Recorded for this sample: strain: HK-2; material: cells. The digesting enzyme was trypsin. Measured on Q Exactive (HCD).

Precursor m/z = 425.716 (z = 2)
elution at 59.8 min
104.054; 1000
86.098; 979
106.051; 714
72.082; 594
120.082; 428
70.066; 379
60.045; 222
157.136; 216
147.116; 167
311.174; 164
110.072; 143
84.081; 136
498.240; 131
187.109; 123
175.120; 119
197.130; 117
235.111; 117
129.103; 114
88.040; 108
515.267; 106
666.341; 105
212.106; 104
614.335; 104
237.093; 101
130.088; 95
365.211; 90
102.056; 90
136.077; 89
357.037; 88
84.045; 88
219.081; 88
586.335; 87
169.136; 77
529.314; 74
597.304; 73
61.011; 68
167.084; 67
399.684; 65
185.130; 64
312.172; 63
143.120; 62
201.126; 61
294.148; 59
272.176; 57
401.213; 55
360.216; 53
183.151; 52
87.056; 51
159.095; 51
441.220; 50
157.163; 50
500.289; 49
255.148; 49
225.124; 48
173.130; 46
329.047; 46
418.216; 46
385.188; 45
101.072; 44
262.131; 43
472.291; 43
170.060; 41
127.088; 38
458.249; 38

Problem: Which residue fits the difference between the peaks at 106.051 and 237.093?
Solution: Here the gap is 131.042, a match for methionine (M) with its residue mass of 131.040.

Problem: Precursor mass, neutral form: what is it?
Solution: From (m/z − 1.00728) × 2 we get 849.417 Da.

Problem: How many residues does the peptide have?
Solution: Length: 8 residues.

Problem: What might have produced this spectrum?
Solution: NPVFGVMS
Confidence in the match: high
Could also be: -

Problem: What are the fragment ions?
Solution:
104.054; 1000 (immonium M)
86.098; 979 (?)
106.051; 714 (y1)
72.082; 594 (immonium V)
120.082; 428 (immonium F)
70.066; 379 (immonium P)
60.045; 222 (immonium S)
157.136; 216 (?)
147.116; 167 (?)
311.174; 164 (b3)
110.072; 143 (?)
84.081; 136 (?)
498.240; 131 (b5-NH3)
187.109; 123 (?)
175.120; 119 (?)
197.130; 117 (internal PV)
235.111; 117 (?)
129.103; 114 (?)
88.040; 108 (y1-H2O)
515.267; 106 (b5)
666.341; 105 (?)
212.106; 104 (b2)
614.335; 104 (b6)
237.093; 101 (y2)
130.088; 95 (?)
365.211; 90 (?)
102.056; 90 (?)
136.077; 89 (?)
357.037; 88 (?)
84.045; 88 (?)
219.081; 88 (y2-H2O)
586.335; 87 (?)
169.136; 77 (internal PV-CO)
529.314; 74 (?)
597.304; 73 (b6-NH3)
61.011; 68 (?)
167.084; 67 (?)
399.684; 65 (?)
185.130; 64 (?)
312.172; 63 (?)
143.120; 62 (?)
201.126; 61 (?)
294.148; 59 (b3-NH3)
272.176; 57 (?)
401.213; 55 (?)
360.216; 53 (?)
183.151; 52 (?)
87.056; 51 (a1)
159.095; 51 (?)
441.220; 50 (b4-NH3)
157.163; 50 (?)
500.289; 49 (internal PVFGV)
255.148; 49 (?)
225.124; 48 (?)
173.130; 46 (?)
329.047; 46 (?)
418.216; 46 (?)
385.188; 45 (?)
101.072; 44 (?)
262.131; 43 (?)
472.291; 43 (?)
170.060; 41 (?)
127.088; 38 (?)
458.249; 38 (b4)